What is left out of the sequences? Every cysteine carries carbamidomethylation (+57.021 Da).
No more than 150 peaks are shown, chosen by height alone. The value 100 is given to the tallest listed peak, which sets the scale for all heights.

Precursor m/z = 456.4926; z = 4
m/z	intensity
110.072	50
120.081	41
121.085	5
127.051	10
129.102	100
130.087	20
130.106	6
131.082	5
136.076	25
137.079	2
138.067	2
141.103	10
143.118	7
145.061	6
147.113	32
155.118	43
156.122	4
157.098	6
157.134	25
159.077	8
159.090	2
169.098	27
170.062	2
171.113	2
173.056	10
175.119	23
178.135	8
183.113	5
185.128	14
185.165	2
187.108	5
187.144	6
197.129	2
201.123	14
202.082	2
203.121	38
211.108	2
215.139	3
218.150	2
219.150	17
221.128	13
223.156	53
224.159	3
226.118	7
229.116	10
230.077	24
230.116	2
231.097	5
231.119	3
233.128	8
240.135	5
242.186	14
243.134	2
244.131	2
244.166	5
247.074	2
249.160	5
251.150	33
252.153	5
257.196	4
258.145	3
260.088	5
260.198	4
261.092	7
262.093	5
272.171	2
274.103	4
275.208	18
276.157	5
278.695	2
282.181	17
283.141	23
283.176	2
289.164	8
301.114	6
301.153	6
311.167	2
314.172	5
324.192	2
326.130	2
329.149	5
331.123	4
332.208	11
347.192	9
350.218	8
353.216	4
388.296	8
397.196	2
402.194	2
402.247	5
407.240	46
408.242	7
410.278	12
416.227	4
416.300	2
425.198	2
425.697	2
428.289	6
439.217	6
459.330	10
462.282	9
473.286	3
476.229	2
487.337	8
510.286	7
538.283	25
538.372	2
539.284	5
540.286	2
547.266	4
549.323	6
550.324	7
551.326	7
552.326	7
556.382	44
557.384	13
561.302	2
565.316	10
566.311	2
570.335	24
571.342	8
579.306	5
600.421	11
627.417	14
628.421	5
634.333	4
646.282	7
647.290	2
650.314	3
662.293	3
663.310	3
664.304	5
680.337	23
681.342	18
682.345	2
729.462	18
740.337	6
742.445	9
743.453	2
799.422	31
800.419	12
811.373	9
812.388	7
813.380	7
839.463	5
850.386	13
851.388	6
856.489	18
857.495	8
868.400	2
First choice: HIVGMTGDGVNDAPALKK [99%]
Modified residues: none | Error: +0.3 ppm | Explained intensity: 44% | Bonds covered: 14 of 17 | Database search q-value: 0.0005 | Residues whose order the peaks leave open: H1-I2, T6-D8
Fragment matches:
- 110.072: imm(H)
- 129.102: y1-H2O
- 130.087: y1-NH3
- 130.106: y1-H2O isotope
- 147.113: y1
- 223.156: a2
- 224.159: a2 isotope
- 230.077: GDG internal
- 240.135: APA internal
- 251.150: b2
- 252.153: b2 isotope
- 257.196: y2-H2O
- 274.103: TGD internal
- 275.208: y2
- 278.695: y5^2+
- 282.181: PAL internal
- 301.114: NDA internal
- 331.123: TGDG internal
- 332.208: b3-H2O
- 350.218: b3
- 353.216: APAL internal
- 388.296: y3
- 407.240: b4
- 408.242: b4 isotope
- 410.278: PALK internal
- 459.330: y4
- 510.286: a5
- 538.283: b5
- 539.284: b5 isotope
- 540.286: b5 2nd isotope
- 556.382: y5
- 557.384: y5 isotope
- 627.417: y6
- 628.421: y6 isotope
- 634.333: y13-H2O^2+
- 742.445: y7
- 743.453: y7 isotope
- 811.373: b8
- 839.463: y8-NH3
- 850.386: b9-H2O
- 851.388: b9-H2O isotope
- 856.489: y8
- 857.495: y8 isotope
- 868.400: b9

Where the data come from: Cleaved with trypsin. Acquisition instrument: Q Exactive.